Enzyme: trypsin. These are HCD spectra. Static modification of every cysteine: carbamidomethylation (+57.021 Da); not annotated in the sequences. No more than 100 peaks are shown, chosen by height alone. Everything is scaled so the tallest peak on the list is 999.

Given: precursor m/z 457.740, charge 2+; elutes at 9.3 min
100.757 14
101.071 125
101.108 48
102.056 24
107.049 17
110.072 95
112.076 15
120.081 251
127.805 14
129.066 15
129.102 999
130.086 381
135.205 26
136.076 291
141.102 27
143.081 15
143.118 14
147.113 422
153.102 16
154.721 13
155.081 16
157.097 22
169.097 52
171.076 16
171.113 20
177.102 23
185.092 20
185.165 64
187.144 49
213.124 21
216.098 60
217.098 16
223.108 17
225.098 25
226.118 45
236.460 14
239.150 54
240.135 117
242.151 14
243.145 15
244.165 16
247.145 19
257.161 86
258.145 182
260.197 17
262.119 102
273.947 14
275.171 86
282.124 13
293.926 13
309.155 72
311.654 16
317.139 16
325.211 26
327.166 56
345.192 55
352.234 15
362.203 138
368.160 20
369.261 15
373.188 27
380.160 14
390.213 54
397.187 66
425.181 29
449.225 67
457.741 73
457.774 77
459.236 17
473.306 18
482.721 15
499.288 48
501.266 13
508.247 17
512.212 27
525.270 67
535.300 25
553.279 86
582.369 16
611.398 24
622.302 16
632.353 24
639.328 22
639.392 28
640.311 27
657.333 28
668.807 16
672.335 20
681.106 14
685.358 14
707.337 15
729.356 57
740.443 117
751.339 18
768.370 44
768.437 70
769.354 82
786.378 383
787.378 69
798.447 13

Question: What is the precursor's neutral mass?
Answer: 913.465 Da, which is the difference m/z − 1.00728 multiplied by 2.

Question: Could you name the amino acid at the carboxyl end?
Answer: It is lysine (K).

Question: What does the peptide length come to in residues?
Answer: Residue count: 8.

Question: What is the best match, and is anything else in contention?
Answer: KGGFYSQK, confident

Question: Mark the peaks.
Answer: imm. Q (101.07), a1 (101.11), imm. F (120.08), y1-H2O (129.10), y1-NH3 (130.09), imm. Y (136.08), y1 (147.11), b2-NH3 (169.10), internal-SQ (216.10), b3-NH3 (226.12), b3 (243.15), y2-H2O (257.16), y2-NH3 (258.15), internal-GGF (262.12), y2 (275.17), b6-H2O(2+) (311.65), y3 (362.20), internal-GFY (368.16), b4-NH3 (373.19), b4 (390.21), internal-GGFY (425.18), prec-NH3(2+) (449.23), prec(2+) (457.74), y4-NH3 (508.25), y4 (525.27), b5 (553.28), b6-H2O (622.30), b6 (640.31), y5 (672.34), y6 (729.36), b7-NH3 (751.34), b7 (768.37), y7-NH3 (769.35), y7 (786.38), y7 iso1 (787.38)

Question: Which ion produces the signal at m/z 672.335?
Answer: mz=672.335; ion=y5; description=the last 5 residues (FYSQK), charge 1+